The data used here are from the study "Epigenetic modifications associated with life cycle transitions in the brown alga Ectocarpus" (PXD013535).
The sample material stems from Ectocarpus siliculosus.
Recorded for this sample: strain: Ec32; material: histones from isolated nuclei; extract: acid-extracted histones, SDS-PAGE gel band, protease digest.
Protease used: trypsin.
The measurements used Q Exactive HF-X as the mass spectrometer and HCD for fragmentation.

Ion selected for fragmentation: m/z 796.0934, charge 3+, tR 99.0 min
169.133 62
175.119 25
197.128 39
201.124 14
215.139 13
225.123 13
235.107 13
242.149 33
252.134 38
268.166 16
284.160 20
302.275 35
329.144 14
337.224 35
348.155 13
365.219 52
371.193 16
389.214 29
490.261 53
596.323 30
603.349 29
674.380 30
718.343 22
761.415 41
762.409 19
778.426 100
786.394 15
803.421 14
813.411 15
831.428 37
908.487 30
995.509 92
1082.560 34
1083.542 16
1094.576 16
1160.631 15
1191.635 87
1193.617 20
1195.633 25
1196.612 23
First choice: LQEAFELPPGLPVSFSAITGQGK (firm, 99%)
Mass error: +0.2 ppm | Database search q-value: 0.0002 | From protein: YihA6, YihA/EngB-like GTPase (YihA6, D8LDH7) | Protein's organism: Ectocarpus siliculosus | Neutral mass: 2385.258 Da | Residues whose order the peaks leave open: L1-Q2, A4-E6, P8-G10, G20-K23
Peak identities: y(4) = 389.214 | y(5) = 490.261 | y(6) = 603.349 | y(7) = 674.380 | y(8) = 761.415 | y(9) = 908.487 | y(10) = 995.509 | y(11) = 1094.576 | y(12) = 1191.635 | y(12)(2+) = 596.323 | y(16)(2+) = 778.426 | b(2) = 242.149 | b(3) = 371.193 | b(6) = 718.343 | b(7) = 831.428 | b(10) = 1082.560 | b(11) = 1195.633 | b(2)-17 = 225.123 | b(7)-18 = 813.411 | internal PV-28 = 169.133 | internal PV = 197.128 | internal IT = 215.139 | internal SF = 235.107 | internal PPG = 252.134 | internal PGL = 268.166 | internal PVS = 284.160 | internal QEA = 329.144 | internal EAF = 348.155 | internal LPPG = 365.219